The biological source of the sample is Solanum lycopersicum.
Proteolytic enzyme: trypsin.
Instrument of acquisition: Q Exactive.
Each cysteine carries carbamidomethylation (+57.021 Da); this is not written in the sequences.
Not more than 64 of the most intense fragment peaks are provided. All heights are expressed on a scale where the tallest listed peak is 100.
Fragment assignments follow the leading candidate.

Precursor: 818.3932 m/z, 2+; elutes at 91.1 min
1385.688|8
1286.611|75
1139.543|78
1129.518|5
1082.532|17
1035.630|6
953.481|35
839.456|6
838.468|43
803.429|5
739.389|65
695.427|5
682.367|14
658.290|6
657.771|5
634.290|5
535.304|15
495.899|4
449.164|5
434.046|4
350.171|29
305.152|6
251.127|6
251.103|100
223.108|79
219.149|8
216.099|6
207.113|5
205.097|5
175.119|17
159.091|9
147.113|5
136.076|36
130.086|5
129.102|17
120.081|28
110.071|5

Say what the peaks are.
y1+ +R (175.119); y5+ (535.304); y6+ +F (682.367); y7+ +G (739.389); y8+ +V (838.468); y9+ +D (953.481); y10+ +E (1082.532); y11+ +G (1139.543); y12+ +F (1286.611); y13+ +V (1385.688); b2+ +SY (251.103); b3+ +V (350.171); a2+ (223.108); internal FG (205.097); internal FGED (449.164); Imm-F (120.081); Imm-Y (136.076)

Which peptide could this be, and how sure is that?
SYVFGEDVGFGGVFR [almost certain, 99%]

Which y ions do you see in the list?
y1, y5, y6, y7, y8, y9, y10, y11, y12 and y13.

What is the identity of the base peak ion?
The signal at m/z 251.103 corresponds to b2+, namely the first 2 residues (SY), charge 1+.

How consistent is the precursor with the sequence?
Theoretical m/z 818.3937; mass error -0.6 ppm.